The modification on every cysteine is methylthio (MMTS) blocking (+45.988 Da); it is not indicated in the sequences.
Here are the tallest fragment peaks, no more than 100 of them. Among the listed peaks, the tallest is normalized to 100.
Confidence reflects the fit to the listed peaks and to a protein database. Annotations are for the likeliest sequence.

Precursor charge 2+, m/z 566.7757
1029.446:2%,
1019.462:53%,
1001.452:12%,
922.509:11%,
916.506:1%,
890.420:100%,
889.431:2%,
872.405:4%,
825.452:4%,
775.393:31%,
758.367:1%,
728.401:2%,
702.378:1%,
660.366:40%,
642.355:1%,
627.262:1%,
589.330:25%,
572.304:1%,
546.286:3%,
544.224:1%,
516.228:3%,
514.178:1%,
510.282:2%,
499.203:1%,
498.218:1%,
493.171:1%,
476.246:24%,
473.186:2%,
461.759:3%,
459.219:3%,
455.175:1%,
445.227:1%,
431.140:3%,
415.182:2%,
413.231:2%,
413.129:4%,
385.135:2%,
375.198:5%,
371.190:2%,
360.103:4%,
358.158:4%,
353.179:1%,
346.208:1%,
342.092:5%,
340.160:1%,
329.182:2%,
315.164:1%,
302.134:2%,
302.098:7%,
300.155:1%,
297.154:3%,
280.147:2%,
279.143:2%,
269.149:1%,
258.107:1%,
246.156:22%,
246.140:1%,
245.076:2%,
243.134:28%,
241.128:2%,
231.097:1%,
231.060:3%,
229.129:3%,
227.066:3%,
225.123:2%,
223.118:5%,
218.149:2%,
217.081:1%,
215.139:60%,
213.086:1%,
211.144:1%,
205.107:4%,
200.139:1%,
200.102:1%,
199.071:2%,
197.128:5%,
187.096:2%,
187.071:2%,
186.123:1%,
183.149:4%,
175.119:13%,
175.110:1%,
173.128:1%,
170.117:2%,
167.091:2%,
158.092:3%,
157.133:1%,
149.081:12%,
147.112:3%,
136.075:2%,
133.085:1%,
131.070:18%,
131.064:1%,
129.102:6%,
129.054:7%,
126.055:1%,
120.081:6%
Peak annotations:
158.092  y1-NH3
175.119  y1
187.071  DA internal
213.086  TE-H2O internal
215.139  a2
217.081  ED-CO internal
225.123  b2-H2O
227.066  ED-H2O internal
229.129  y2-NH3
231.060  DD internal
231.097  TE internal
243.134  b2
245.076  ED internal
246.156  y2
300.155  DAL internal
302.098  DDA internal
302.134  TEA internal
342.092  EDD-H2O internal
358.158  b3
360.103  EDD internal
375.198  y3
415.182  DDAL internal
431.140  EDDA internal
455.175  b4-H2O
459.219  y4-NH3
473.186  b4
476.246  y4
516.228  a5
544.224  b5
572.304  y5-NH3
589.330  y5
642.355  y6-H2O
660.366  y6
775.393  y7
872.405  y8-H2O
890.420  y8
1001.452  y9-H2O
1019.462  y9
Putative IDs:
  IEDDALTEAR: confident, 99%
Modified residues: none | Mass error: -3.5 ppm | Bond coverage: 9 of 9 | From protein: Uncharacterized protein (AXG93_1823s1020, A0A176VWK6) | Residues: 1382-1391 | Taxon: Marchantia polymorpha | Observed mass: 1131.537 Da | Order taken from the database: none

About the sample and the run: The specimen is from Marchantia polymorpha. The enzyme used for digestion was trypsin. The fragmentation method was HCD, and the measurements were made on Orbitrap Exploris 480.